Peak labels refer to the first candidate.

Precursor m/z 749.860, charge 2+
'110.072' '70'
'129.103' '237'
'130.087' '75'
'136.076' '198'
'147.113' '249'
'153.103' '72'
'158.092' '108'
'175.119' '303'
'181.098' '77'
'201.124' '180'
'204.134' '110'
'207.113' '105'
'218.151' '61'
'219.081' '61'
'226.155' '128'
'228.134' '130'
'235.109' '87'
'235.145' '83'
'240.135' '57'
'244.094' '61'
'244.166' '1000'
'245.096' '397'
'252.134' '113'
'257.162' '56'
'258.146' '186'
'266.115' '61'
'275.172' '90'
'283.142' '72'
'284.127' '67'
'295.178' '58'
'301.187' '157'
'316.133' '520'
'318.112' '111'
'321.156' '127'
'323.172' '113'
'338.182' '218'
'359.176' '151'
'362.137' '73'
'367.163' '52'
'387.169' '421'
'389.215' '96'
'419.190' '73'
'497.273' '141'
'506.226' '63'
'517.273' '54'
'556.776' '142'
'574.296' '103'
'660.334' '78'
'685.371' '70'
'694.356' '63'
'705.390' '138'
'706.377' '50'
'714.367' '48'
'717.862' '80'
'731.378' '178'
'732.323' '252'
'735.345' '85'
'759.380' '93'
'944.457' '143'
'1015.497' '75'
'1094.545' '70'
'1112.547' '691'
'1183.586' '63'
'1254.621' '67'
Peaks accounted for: y16 (1112.547), b3 (316.133), b4 (387.169), b2 (245.096), y1 (147.113), y1-H2O (129.103), y3-NH3 (258.146), a4 (359.176), y14 (944.457), y16(2+) (556.776), b4-CH4SO (323.172), b3-CH4SO (252.134), y2 (204.134), y8 (574.296), y5 (389.215), y11 (759.380), y3 (275.172), precursor-CH4SO(2+) (717.862), b2-CH4SO (181.098), y1-NH3 (130.087), y15 (1015.497), PAGG internal (283.142), y18 (1254.621), y17 (1183.586), AAP internal (240.135), y3-H2O (257.162), y7 (517.273)
Peptide candidates:
1) PM(ox)AAPAGGAGGAGGAGGAGK (likely, 75%)
2) P(ox)MAAPAGGAGGAGGAGGAGK (unlikely, 25%)
Protein match: Uncharacterized protein (CELE_Y53F4A.2, Q9NAC9); Position in protein: 37-56

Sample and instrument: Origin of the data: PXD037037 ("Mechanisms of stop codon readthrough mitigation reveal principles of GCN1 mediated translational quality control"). Species listed for the study: Caenorhabditis elegans and Homo sapiens. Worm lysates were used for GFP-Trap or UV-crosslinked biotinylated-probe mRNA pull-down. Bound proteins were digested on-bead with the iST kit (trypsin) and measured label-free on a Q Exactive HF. Protein cleavage by trypsin. Instrument: Q Exactive HF, HCD.